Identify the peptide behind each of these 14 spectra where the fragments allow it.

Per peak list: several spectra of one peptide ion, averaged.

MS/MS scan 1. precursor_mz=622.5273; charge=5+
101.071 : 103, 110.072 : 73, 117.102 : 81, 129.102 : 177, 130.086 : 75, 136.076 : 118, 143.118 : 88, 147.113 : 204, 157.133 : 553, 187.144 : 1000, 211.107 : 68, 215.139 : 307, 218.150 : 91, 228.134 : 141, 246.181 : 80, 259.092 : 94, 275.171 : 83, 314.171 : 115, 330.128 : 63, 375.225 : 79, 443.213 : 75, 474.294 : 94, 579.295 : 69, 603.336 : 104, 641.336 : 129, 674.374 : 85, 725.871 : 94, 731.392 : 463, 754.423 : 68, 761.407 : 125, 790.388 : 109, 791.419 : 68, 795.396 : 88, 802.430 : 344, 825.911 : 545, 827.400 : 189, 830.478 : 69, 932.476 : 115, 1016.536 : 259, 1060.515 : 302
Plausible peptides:
- RLDNAALAAGISPNYIN[Deamidated]AHGKPQSISAETK (45%)
- RLDNAALAAGISPN[Deamidated]YINAHGKPQSISAETK (15%)
Assigned peaks, taking the likeliest candidate: 147.11 -> y1 +K; 791.42 -> y15^2; 641.34 -> b6; 754.42 -> b7 +L; 129.10 -> y1-H2O; 130.09 -> y1-NH3; 725.87 -> y14-H2O^2; 674.37 -> b14-NH3^2; 101.07 -> imm(Q); 110.07 -> imm(H); 136.08 -> imm(Y)

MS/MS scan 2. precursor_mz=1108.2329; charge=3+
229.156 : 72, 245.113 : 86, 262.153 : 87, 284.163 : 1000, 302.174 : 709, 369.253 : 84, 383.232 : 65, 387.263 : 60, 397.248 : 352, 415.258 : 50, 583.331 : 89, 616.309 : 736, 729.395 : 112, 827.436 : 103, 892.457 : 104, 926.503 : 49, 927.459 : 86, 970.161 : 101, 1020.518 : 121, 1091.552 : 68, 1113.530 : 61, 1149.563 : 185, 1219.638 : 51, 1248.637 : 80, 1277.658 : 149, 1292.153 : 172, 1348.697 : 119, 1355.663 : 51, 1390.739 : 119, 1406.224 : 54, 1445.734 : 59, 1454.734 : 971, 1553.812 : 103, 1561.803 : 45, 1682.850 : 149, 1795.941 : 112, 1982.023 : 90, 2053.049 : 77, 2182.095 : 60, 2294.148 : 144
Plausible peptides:
- SITIPDISSNLEAWIEYLKEQYIPQESR (99%)
Cleavages seen: 21 of 27
Assigned peaks: 262.15 -> y2 +SR; 616.31 -> y5 +PQE; 729.40 -> y6 +I; 892.46 -> y7 +Y; 1020.52 -> y8 +Q; 1149.56 -> y9 +E; 1277.66 -> y10 +K; 1390.74 -> y11 +L; 1553.81 -> y12 +Y; 1682.85 -> y13 +E; 1795.94 -> y14 +I; 1982.02 -> y15 +W; 2053.05 -> y16 +A; 2182.10 -> y17 +E; 1091.55 -> y17^2; 1248.64 -> y20^2 +SNL; 1292.15 -> y21^2 +S; 1348.70 -> y22^2 +I; 1406.22 -> y23^2 +D; 1454.73 -> y24^2 +P; 1561.80 -> y26^2 +TI; 302.17 -> b3 +SIT; 415.26 -> b4 +I; 1445.73 -> y24-H2O^2; 284.16 -> b3-H2O; 397.25 -> b4-H2O; 387.26 -> a4

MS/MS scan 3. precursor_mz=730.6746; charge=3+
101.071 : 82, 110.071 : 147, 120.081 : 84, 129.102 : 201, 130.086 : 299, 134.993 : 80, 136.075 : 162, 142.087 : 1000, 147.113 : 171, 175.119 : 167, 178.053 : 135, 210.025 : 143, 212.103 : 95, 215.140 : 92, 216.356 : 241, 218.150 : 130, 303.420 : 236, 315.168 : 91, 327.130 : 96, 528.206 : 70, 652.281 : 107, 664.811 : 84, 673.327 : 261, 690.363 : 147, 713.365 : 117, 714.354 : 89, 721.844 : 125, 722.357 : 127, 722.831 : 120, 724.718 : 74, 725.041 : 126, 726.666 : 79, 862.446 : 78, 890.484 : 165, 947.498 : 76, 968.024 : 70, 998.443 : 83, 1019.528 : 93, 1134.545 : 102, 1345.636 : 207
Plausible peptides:
- RQSN[Deamidated]GETAPNDESINNMLAK (85%)
Cleavages seen: 7 of 19
Assigned peaks: 147.11 -> y1 +K; 218.15 -> y2 +A; 690.36 -> y6; 890.48 -> y8 +SI; 1019.53 -> y9 +E; 1134.55 -> y10 +D; 1345.64 -> y12 +PN; 673.33 -> y12^2; 129.10 -> y1-H2O; 130.09 -> y1-NH3; 664.81 -> y12-NH3^2; 315.17 -> int. SIN; 327.13 -> int. PND; 101.07 -> imm(Q)

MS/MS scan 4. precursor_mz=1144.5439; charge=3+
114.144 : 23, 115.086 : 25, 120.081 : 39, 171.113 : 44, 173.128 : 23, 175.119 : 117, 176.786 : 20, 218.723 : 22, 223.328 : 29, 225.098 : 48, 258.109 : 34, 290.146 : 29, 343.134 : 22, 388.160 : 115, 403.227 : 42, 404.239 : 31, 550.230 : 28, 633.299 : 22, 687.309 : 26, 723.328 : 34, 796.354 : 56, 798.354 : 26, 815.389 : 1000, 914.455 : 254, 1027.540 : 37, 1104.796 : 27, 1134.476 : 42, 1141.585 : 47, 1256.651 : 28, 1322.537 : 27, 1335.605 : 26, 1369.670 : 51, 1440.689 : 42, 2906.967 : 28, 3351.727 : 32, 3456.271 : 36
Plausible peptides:
- SHYLADQGFDSLQEMVGLANNNIVPAEDLDR (90%)
Cleavages seen: 12 of 30
Organism: Escherichia coli
Assigned peaks: 175.12 -> y1 +R; 290.15 -> y2 +D; 403.23 -> y3 +L; 914.46 -> y8; 1027.54 -> y9 +I; 1141.59 -> y10 +N; 1369.67 -> y12 +NN; 225.10 -> b2 +SH; 388.16 -> b3 +Y; 687.31 -> b6 +LAD; 1134.48 -> b10; 796.35 -> b14^2; 171.11 -> int. GL; 258.11 -> int. QE; 343.13 -> int. NNN; 120.08 -> imm(F)

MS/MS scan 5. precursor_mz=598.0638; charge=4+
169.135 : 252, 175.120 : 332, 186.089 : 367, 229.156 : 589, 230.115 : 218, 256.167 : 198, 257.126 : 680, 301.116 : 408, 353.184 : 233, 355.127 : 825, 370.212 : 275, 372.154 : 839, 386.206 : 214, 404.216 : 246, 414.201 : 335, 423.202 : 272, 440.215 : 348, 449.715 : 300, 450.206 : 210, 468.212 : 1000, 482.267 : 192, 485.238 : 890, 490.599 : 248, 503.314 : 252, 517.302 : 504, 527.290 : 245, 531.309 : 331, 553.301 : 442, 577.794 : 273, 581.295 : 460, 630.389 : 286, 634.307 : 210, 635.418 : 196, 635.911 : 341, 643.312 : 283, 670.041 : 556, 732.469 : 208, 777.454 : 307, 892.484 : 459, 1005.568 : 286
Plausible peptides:
- RFNIHDDQKMVLDFLLQEK (99%)
Cleavages seen: 10 of 18
Organism: Escherichia coli
Assigned peaks: 404.22 -> y3 +QEK; 517.30 -> y4 +L; 630.39 -> y5 +L; 777.45 -> y6 +F; 892.48 -> y7 +D; 1005.57 -> y8 +L; 531.31 -> b4; 449.72 -> b7^2 +HDD; 577.79 -> b9^2 +QK; 643.31 -> b10^2 +M; 386.21 -> y3-H2O; 634.31 -> b10-H2O^2; 503.31 -> a4

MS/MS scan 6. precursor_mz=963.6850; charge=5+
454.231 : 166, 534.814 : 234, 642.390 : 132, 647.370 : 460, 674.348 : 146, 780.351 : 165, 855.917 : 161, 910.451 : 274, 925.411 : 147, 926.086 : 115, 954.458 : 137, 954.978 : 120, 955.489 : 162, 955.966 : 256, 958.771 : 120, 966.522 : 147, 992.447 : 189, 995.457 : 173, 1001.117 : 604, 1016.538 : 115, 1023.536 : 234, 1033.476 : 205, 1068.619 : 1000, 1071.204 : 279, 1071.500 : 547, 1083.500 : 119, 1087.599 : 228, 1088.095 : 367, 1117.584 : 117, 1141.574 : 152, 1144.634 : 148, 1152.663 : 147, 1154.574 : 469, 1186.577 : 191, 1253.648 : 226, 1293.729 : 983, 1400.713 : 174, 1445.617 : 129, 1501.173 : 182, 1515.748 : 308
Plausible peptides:
- RGVEWNYSVTDHDWAFSDAHGTLEN[Deamidated]LPLPLVPQPNAATALAALR (60%)
Assigned peaks: 1068.62 -> y11; 534.81 -> y11^2; 1293.73 -> y13 +PQ; 647.37 -> y13^2; 780.35 -> b13^2; 925.41 -> b24^3; 1071.50 -> b28^3

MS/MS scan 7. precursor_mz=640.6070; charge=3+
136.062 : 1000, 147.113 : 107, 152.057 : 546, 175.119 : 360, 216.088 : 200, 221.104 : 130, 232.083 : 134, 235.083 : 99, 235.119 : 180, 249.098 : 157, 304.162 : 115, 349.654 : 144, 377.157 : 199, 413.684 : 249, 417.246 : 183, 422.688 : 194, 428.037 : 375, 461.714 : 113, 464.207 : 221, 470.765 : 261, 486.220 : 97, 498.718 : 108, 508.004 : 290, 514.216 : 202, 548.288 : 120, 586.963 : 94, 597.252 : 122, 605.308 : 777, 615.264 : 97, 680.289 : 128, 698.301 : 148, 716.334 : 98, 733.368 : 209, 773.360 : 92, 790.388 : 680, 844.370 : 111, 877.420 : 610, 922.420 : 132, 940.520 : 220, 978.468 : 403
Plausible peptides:
- [Acetyl]-S[Phospho]HQHTTQTSGQGMLER (99%)
Cleavages seen: 9 of 15
Organism: Escherichia coli
Assigned peaks: 175.12 -> y1 +R; 304.16 -> y2 +E; 417.25 -> y3 +L; 548.29 -> y4 +M; 605.31 -> y5 +G; 733.37 -> y6 +Q; 790.39 -> y7 +G; 877.42 -> y8 +S; 978.47 -> y9 +T; 773.36 -> y7-NH3; 249.10 -> b2-H3PO4; 377.16 -> b3-H3PO4; 514.22 -> b4-H3PO4; 615.26 -> b5-H3PO4; 844.37 -> b7-H3PO4; 422.69 -> b7-H3PO4^2

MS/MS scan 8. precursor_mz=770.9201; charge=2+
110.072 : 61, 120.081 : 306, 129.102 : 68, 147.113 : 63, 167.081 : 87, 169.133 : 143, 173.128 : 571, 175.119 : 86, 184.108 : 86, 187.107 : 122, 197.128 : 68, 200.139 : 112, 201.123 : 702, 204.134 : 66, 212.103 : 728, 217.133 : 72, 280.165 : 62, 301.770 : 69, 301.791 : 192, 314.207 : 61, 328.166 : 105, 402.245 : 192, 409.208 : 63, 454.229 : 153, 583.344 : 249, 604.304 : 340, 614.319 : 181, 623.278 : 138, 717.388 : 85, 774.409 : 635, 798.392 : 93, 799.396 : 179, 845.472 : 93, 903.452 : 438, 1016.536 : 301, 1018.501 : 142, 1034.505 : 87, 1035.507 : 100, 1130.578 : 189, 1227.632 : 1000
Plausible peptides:
- SLIPNLEGISDNIR (99%)
Cleavages seen: 10 of 13
Organism: Escherichia coli
Assigned peaks: 175.12 -> y1 +R; 402.25 -> y3 +NI; 604.30 -> y5 +SD; 717.39 -> y6 +I; 774.41 -> y7 +G; 903.45 -> y8 +E; 1016.54 -> y9 +L; 1130.58 -> y10 +N; 1227.63 -> y11 +P; 614.32 -> y11^2; 201.12 -> b2 +SL; 314.21 -> b3 +I; 173.13 -> a2; 184.11 -> int. PN-CO; 212.10 -> int. PN; 454.23 -> int. PNLE

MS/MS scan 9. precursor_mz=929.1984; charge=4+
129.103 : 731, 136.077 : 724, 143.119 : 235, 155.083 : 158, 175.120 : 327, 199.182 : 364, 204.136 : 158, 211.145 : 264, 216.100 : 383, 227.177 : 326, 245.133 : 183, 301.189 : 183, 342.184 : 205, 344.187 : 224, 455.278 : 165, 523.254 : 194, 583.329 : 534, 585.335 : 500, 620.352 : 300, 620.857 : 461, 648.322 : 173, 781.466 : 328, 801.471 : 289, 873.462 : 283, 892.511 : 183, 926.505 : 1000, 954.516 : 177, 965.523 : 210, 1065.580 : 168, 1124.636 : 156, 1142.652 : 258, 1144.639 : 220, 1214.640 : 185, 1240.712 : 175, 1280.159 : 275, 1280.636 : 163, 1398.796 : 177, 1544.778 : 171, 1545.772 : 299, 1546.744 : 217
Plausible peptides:
- SAGIQAFDTVYSDAN[Deamidated]NEAGFLQEAAHIKQLGFDGK (30%)
- SAGIQAFDTVYSDANN[Deamidated]EAGFLQEAAHIKQLGFDGK (30%)
Assigned peaks, taking the likeliest candidate: 204.14 -> y2 +GK; 523.25 -> y5 +GFD; 892.51 -> y8 +KQL; 1142.65 -> y10 +HI; 620.35 -> y17^3; 965.52 -> y18^2 +A; 216.10 -> b3 +SAG; 129.10 -> y1-H2O; 1124.64 -> y10-H2O; 136.08 -> imm(Y)

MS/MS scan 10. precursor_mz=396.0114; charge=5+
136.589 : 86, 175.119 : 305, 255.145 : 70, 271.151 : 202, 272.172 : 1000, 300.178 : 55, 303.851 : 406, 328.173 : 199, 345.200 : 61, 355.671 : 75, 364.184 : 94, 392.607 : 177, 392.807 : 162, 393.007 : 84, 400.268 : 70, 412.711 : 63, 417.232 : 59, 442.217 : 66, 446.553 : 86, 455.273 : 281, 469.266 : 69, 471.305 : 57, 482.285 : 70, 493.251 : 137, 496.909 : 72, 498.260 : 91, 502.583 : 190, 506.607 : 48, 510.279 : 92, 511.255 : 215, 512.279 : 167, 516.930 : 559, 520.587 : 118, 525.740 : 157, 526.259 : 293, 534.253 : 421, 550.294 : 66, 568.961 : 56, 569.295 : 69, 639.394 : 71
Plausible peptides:
- RGGGNERPQN[Deamidated]NRPAAKPR (95%)
Cleavages seen: 12 of 17
Organism: Escherichia coli
Assigned peaks: 175.12 -> y1 +R; 272.17 -> y2 +P; 136.59 -> y2^2; 400.27 -> y3 +K; 471.31 -> y4 +A; 639.39 -> y6 +PA; 455.27 -> y8^2 +NR; 303.85 -> y8^3; 417.23 -> y11^3 +PQN[Deamidated]; 469.27 -> y12^3 +R; 512.28 -> y13^3 +E; 550.29 -> y14^3 +N; 569.30 -> y15^3 +G; 271.15 -> b3 +RGG; 328.17 -> b4 +G; 442.22 -> b5 +N; 364.18 -> b7^2 +ER; 412.71 -> b8^2 +P; 534.25 -> b10^2 +QN[Deamidated]; 446.55 -> b12^3 +NR; 502.58 -> b14^3 +PA; 526.26 -> b15^3 +A; 568.96 -> b16^3 +K; 255.15 -> y2-NH3; 355.67 -> b7-NH3^2; 525.74 -> b10-NH3^2; 300.18 -> a4; 392.61 -> parent-NH3^5; 392.81 -> parent-NH3^5 iso1; 393.01 -> parent-NH3^5 iso2

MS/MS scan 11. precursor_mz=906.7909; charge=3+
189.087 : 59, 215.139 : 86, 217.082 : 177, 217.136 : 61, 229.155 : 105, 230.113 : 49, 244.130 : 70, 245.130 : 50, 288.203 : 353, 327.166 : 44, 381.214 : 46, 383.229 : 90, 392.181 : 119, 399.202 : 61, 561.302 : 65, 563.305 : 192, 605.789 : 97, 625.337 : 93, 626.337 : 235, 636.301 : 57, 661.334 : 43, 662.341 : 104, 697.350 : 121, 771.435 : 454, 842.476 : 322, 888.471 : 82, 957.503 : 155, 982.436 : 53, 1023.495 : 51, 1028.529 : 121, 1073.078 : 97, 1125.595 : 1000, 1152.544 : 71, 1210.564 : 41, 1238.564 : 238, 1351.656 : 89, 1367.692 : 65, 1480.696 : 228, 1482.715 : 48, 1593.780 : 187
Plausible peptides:
- SELGISDDHNGIIELPADAPIGTDIR (90%)
Cleavages seen: 11 of 25
Assigned peaks: 288.20 -> y2 +IR; 561.30 -> y5 +GTD; 771.44 -> y7 +PI; 842.48 -> y8 +A; 957.50 -> y9 +D; 1028.53 -> y10 +A; 1125.60 -> y11 +P; 563.31 -> y11^2; 217.08 -> b2 +SE; 1238.56 -> b12; 1351.66 -> b13 +I; 1480.70 -> b14 +E; 1593.78 -> b15 +L; 244.13 -> y4-NH3^2; 189.09 -> a2; 1210.56 -> a12

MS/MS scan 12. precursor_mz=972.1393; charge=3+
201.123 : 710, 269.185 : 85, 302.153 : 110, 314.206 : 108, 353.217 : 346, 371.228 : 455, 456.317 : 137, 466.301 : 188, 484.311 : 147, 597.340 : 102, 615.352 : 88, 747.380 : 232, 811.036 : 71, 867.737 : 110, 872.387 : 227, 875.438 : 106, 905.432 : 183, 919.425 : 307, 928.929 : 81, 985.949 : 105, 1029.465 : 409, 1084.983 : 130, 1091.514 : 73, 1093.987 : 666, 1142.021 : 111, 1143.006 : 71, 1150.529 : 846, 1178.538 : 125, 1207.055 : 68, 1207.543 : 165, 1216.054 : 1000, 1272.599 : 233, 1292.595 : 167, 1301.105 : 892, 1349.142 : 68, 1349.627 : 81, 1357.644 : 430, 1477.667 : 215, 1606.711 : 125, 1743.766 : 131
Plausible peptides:
- SIIGLMIESNIHEGNQSSEQPRSEMK (99%)
Cleavages seen: 16 of 25
Organism: Escherichia coli
Assigned peaks: 747.38 -> y6; 875.44 -> y7 +Q; 1091.51 -> y9 +SE; 1178.54 -> y10 +S; 1477.67 -> y13 +GNQ; 1606.71 -> y14 +E; 1743.77 -> y15 +H; 872.39 -> y15^2; 928.93 -> y16^2 +I; 985.95 -> y17^2 +N; 1029.47 -> y18^2 +S; 1093.99 -> y19^2 +E; 1150.53 -> y20^2 +I; 1216.05 -> y21^2 +M; 1272.60 -> y22^2 +L; 1301.11 -> y23^2 +G; 867.74 -> y23^3; 1357.64 -> y24^2 +I; 905.43 -> y24^3; 201.12 -> b2 +SI; 314.21 -> b3 +I; 371.23 -> b4 +G; 484.31 -> b5 +L; 615.35 -> b6 +M; 1084.98 -> y19-H2O^2; 1142.02 -> y20-NH3^2; 1207.06 -> y21-H2O^2; 1207.54 -> y21-NH3^2; 1292.60 -> y23-NH3^2; 1349.14 -> y24-NH3^2; 353.22 -> b4-H2O; 466.30 -> b5-H2O; 597.34 -> b6-H2O; 456.32 -> a5; 302.15 -> int. GLM; 1349.63 -> y24-NH3^2 iso1

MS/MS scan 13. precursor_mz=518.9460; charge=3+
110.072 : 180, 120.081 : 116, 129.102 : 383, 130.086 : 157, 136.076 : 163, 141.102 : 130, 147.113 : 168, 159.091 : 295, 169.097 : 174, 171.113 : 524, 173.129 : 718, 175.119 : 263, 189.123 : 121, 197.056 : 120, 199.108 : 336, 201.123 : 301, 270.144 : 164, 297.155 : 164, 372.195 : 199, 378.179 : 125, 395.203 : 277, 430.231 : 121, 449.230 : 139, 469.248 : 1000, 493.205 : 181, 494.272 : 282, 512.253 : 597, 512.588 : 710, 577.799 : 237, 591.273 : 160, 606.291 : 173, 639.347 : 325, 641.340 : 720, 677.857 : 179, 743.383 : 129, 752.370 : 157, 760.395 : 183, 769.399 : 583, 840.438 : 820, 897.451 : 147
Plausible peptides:
- SLTVGTVHSLQGAER (90%)
Cleavages seen: 5 of 14
Assigned peaks: 175.12 -> y1 +R; 760.40 -> y7; 897.45 -> y8 +H; 449.23 -> y8^2; 577.80 -> y11^2 +GTV; 677.86 -> y13^2 +TV; 201.12 -> b2 +SL; 173.13 -> a2; 395.20 -> int. GTVH; 110.07 -> imm(H)

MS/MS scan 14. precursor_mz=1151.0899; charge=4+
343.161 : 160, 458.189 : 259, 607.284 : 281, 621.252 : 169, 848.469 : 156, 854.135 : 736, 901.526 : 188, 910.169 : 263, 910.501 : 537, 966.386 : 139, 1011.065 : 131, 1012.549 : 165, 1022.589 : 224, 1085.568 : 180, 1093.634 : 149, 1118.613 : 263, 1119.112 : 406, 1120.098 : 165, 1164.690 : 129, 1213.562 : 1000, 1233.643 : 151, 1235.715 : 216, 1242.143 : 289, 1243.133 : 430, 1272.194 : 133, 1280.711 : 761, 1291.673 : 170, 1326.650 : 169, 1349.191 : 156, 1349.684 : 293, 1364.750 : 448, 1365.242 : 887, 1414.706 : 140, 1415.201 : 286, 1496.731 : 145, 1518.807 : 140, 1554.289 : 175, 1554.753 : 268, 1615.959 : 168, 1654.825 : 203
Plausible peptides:
- SLAGGM[Oxidation]PLSGVVGN[Deamidated]AN[Deamidated]IMDAPAPGGLGGTYAGNPLAVAAAHAVLNIIDK (40%)
- SLAGGMPLSGVVGN[Deamidated]AN[Deamidated]IM[Oxidation]DAPAPGGLGGTYAGNPLAVAAAHAVLNIIDK (15%)
Assigned peaks, taking the likeliest candidate: 1093.63 -> y10; 1164.69 -> y11 +A; 1235.72 -> y12 +A; 1615.96 -> y16; 1011.07 -> y20^2; 1118.61 -> y23^2 +GGT; 1280.71 -> y27^2; 854.14 -> y27^3; 1364.75 -> y29^2 +PA; 910.17 -> y29^3; 1085.57 -> b12; 1272.19 -> y27-NH3^2; 343.16 -> int. VGN[Deamidated]A; 910.50 -> y29^3 iso1; 1119.11 -> y23^2 iso1; 1365.24 -> y29^2 iso1

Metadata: Taxon: Escherichia coli. Frag. method: HCD.